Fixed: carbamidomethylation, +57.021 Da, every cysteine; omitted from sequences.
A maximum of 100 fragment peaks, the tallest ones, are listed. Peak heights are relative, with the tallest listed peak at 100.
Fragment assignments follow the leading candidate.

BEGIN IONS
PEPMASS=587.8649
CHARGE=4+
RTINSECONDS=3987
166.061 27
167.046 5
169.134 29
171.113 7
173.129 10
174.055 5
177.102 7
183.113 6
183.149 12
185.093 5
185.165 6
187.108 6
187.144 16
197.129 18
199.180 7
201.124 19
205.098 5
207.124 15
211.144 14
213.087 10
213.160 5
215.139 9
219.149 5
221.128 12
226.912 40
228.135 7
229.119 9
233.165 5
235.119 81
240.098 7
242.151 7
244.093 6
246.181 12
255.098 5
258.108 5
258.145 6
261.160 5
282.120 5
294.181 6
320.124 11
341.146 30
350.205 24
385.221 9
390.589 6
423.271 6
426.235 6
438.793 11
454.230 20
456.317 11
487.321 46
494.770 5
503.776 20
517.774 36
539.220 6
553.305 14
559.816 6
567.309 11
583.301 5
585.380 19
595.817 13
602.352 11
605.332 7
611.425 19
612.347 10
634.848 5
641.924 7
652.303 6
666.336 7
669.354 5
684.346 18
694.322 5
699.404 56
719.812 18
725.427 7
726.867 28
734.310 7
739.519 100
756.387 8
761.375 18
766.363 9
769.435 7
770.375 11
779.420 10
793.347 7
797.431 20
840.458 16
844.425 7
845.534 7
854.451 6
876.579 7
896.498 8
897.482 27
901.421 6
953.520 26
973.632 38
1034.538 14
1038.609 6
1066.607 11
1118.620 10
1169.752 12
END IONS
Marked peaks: 233.17 (a2), 261.16 (b2), 294.18 (internal PVP), 390.59 (y10³⁺), 438.79 (y7²⁺), 487.32 (y8²⁺), 583.30 (b5), 585.38 (y10²⁺), 641.92 (y11²⁺), 666.34 (b6-H2O), 684.35 (b6), 739.52 (y6), 769.44 (a7), 779.42 (b7-H2O), 797.43 (b7), 876.58 (y7), 896.50 (b8), 953.52 (b9), 973.63 (y8), 1038.61 (a10), 1066.61 (b10), 1169.75 (y10)
Likeliest peptide: FLQHGTLVGLLPVPHPILIRK [very strong, 99%]
Elemental formula: C113H186N30O24 | Bond coverage: 11 of 20 | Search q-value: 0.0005 | Neutral mass: 2347.430 Da | Residues the ladder does not order: F1-L2, Q3-G5, P12-V13, P16-K21

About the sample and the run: The protease here was trypsin. Measured on Orbitrap Exploris 480 (HCD).